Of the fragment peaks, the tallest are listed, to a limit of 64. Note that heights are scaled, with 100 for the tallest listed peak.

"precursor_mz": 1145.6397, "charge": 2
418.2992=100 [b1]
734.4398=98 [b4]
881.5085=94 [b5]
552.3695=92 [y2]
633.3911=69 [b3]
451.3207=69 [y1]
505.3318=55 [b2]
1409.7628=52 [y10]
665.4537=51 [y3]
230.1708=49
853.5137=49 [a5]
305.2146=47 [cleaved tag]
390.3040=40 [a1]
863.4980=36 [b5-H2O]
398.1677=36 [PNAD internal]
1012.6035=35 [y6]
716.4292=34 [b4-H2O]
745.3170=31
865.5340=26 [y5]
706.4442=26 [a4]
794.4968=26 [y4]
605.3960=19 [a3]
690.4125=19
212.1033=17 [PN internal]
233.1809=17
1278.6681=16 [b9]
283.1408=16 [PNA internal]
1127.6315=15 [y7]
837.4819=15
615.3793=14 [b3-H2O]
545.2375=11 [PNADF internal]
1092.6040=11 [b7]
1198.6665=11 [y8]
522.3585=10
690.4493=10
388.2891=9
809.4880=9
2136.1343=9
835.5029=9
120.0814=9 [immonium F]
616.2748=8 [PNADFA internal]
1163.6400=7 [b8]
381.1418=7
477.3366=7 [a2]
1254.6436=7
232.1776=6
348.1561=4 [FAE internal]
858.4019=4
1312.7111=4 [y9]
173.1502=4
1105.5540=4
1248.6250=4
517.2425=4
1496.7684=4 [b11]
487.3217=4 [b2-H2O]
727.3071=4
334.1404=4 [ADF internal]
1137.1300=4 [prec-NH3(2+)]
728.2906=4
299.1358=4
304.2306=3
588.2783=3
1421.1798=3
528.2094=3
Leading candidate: [TMTpro]-LSQTFPNADFAEITK[TMTpro], very high, 99%
Modifications: a TMTpro tag on the N-terminus and a TMTpro tag on K15; Chemical formula: C92[13C]14H166N20[15N]4O31; Precursor error: +6.4 ppm; Intensity explained: 83%; Bond coverage: 14 of 14; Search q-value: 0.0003; Measured neutral mass: 2289.265 Da; Order taken from the database: none

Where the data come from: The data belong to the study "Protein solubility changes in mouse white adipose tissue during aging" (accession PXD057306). The sample comes from Mus musculus. Sample details: run type: fraction series; material: white adipose tissue; fraction: basic pH reverse phase fraction 40. The proteins had been digested by trypsin. The instrument was Q Exactive HF, and the fragmentation method was HCD.